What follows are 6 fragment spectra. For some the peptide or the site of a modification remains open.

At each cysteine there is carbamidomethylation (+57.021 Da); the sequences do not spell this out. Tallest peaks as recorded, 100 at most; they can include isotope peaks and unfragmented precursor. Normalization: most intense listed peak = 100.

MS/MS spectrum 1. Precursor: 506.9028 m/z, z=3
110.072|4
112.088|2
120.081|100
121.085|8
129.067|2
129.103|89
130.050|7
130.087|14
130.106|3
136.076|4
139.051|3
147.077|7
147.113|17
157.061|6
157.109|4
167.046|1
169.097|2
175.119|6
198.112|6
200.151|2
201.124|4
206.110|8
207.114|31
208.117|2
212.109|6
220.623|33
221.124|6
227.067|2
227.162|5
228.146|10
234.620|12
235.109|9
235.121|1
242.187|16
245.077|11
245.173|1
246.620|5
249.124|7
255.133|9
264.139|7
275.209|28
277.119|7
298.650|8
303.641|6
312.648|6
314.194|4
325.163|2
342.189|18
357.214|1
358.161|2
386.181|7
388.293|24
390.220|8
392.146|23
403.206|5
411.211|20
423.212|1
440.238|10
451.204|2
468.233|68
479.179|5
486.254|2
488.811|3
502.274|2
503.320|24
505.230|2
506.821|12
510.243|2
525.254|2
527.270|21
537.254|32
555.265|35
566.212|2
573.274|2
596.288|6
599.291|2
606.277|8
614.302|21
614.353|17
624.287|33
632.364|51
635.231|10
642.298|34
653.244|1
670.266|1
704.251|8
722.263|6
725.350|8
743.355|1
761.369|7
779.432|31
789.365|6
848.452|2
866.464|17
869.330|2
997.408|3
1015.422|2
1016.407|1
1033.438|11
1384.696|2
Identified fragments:
120.08,Imm-F
129.10,y1-18
468.23,b5-98
632.36,y5
555.27,b6-98
642.30,b7-98
779.43,y6
207.11,internal SF-28
275.21,y2
503.32,y4
388.29,y3
392.15,internal FED
411.21,b4-98
342.19,b3
614.35,y5-18
147.11,y1
866.46,y7
242.19,internal LK
130.09,y1-17
234.62,b5-98^2
1033.44,b10-98
245.08,internal ED
228.15,b2
635.23,b6-18
235.11,internal SF
390.22,y6^2
206.11,b4-98^2
121.09,Imm-F M+1
277.12,internal FE
249.12,internal FE-28
789.37,b8-98
722.26,b7-18
479.18,internal SFED
314.19,a3
130.11,y1-18 M+1
358.16,internal EDL
325.16,b3-17
486.25,internal EDLK
848.45,y7-18
227.07,internal ED-18
566.21,b5
208.12,internal SF-28 M+1
112.09,Imm-R-17
505.23,internal FEDL
200.15,a2
869.33,b8-18
235.12,b5-98^2 M+1
357.21,internal DLK
653.24,b6
Candidates: {"RANS(+79.97)GSSFEDLKK": "very strong, 99%"}
Mods: phosphorylation on S4 | Chemical formula: C60H100N19O25P | Neutral mass: 1517.687 Da | Order not shown by the fragments: R1-A2, S4-G5

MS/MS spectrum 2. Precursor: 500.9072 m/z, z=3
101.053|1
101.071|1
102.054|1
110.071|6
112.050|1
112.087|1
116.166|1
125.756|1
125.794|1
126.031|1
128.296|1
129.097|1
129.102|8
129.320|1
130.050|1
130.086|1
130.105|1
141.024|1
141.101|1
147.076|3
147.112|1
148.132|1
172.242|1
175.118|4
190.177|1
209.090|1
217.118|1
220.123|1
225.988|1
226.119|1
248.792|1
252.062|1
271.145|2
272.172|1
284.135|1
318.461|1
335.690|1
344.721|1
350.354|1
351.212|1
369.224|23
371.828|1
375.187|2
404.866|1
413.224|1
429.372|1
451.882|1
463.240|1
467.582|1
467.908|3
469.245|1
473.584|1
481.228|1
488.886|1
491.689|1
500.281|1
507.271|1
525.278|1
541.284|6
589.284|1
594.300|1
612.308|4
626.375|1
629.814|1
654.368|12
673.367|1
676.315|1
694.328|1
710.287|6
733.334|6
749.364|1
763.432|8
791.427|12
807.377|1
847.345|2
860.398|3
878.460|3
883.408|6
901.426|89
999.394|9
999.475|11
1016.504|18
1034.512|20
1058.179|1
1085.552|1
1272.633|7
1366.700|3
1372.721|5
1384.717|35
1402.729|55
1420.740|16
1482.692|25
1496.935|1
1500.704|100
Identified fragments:
1500.70,prec
369.22,y3
1034.51,b9-98
791.43,b6
654.37,b5
763.43,a6
710.29,y6
110.07,Imm-H
541.28,b4
612.31,y6-98
175.12,y1
878.46,b7
271.15,b4^2
375.19,y7-98^2
847.35,y7
525.28,y5-98
413.22,b3
626.38,a5
351.21,y3-18
507.27,internal QQLH
749.36,y7-98
112.09,Imm-R-17
101.07,Imm-Q
272.17,y2
Candidates: {"RQQQLHSSS(+79.97)PPR": "moderate, 70%", "RQQQLHSS(+79.97)SPPR": "very weak, 25%"}
Same sequence; the site is what is uncertain.
Neutral mass: 1499.700 Da

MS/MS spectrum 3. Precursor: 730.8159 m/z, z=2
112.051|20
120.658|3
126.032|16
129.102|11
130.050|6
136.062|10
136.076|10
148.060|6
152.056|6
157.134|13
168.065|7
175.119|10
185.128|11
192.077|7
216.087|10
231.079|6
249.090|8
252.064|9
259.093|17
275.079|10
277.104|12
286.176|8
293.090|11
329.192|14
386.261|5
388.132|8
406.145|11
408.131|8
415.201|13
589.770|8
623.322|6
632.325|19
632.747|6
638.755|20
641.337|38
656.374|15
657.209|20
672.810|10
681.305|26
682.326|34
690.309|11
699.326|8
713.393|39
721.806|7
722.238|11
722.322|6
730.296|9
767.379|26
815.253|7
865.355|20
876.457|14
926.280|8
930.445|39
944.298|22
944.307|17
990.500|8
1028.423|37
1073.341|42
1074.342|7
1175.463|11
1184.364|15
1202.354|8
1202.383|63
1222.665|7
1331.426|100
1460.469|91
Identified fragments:
930.45,y9-98
641.34,y6
1028.42,y9
767.38,y8-98
638.76,y11^2
865.36,y8
329.19,y3
157.13,a2
415.20,b4-18
1175.46,y10
185.13,b2
175.12,y1
136.08,Imm-Y
589.77,y11-98^2
286.18,b3
721.81,prec-18^2
722.32,b7-98
623.32,y6-18
Candidates: {"ALTM(+15.99)YGS(+79.97)PTNGPR": "very strong, 99%"}
Mods: oxidation on M4 and phosphorylation on S7 | Chemical formula: C58H94N17O23PS | Neutral mass: 1459.617 Da | Order not shown by the fragments: A1-L2, G6-S7, P8-N10, G11-P12

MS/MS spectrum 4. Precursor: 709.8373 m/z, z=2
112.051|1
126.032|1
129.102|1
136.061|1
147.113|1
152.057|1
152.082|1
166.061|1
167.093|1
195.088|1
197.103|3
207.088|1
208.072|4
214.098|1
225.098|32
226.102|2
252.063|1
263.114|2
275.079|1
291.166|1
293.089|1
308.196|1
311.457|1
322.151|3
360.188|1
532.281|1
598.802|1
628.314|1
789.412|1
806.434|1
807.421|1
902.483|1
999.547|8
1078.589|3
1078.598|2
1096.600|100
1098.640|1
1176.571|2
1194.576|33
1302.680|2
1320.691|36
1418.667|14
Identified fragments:
1096.60,y11-98
1194.58,y11
225.10,b2
1418.67,prec
999.55,y10-98
197.10,a2
322.15,b3
1176.57,y11-18
226.10,b2 M+1
291.17,y3
789.41,y8-98
147.11,y1
207.09,b2-18
129.10,y1-18
902.48,y9-98
532.28,b5
308.20,internal PPL
360.19,y4-18
Candidates: {"SHPPLS(+79.97)QTLSGSK": "very weak, 35%", "SHPPLSQTLS(+79.97)GSK": "very weak, 35%", "SHPPLSQT(+79.97)LSGSK": "very weak, 15%"}
Same sequence; the site is what is uncertain.
Neutral mass: 1417.660 Da

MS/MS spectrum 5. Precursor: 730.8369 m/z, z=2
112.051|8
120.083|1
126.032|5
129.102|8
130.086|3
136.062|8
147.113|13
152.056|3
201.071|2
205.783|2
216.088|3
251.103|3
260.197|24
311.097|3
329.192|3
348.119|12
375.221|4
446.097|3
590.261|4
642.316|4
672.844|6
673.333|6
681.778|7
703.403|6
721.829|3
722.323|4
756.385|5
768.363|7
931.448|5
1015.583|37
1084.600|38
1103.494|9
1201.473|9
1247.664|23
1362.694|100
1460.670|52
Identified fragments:
1460.67,prec
1084.60,y10-98
1015.58,y9
260.20,y2
1247.66,y11-98
147.11,y1
348.12,b3-98
1103.49,b10-98
1201.47,b10
129.10,y1-18
703.40,y6
673.33,y11^2
722.32,prec-17^2
375.22,y3
721.83,prec-18^2
446.10,b3
130.09,y1-17
251.10,a2
Candidates: {"DYS(+79.97)PSKTNIDIK": "very strong, 99%"}
Mods: phosphorylation on S3 | Chemical formula: C60H98N15O25P | Neutral mass: 1459.659 Da | Order not shown by the fragments: Y2-S3, P4-K6, T7-I9

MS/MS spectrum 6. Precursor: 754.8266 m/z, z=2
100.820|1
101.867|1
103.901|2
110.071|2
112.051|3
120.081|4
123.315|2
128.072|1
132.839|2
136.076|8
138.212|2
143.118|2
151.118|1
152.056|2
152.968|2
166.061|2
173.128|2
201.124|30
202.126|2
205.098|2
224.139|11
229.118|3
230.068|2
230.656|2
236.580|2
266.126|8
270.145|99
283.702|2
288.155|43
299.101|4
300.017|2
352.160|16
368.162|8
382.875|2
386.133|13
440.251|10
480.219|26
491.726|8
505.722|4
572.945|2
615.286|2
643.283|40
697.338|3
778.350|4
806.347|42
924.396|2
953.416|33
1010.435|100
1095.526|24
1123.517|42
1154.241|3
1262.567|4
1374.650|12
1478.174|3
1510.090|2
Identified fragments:
1010.44,b8
288.16,y3-98
806.35,b6
1123.52,b9
643.28,b5
953.42,b7
201.12,y2-98
480.22,b4
1095.53,a9
352.16,b3
386.13,y3
266.13,internal HQ
136.08,Imm-Y
368.16,internal YFG
120.08,Imm-F
505.72,b8^2
299.10,y2
778.35,a6
110.07,Imm-H
615.29,a5
205.10,internal FG
202.13,y2-98 M+1
Candidates: {"DVHQYYFGLSS(+79.97)I": "very strong, 99%"}
Mods: phosphorylation on S11 | Chemical formula: C67H94N15O23P | Neutral mass: 1507.639 Da | Order not shown by the fragments: D1-H3, S11-I12

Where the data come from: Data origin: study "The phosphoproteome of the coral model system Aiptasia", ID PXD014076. This sample is of Exaiptasia diaphana origin. Phosphoproteomics of the sea anemone Aiptasia comparing aposymbiotic (symbiont-free) and symbiotic anemones. The digesting enzyme was trypsin. Fragments with a clear isotope pattern were recalculated as singly charged ions.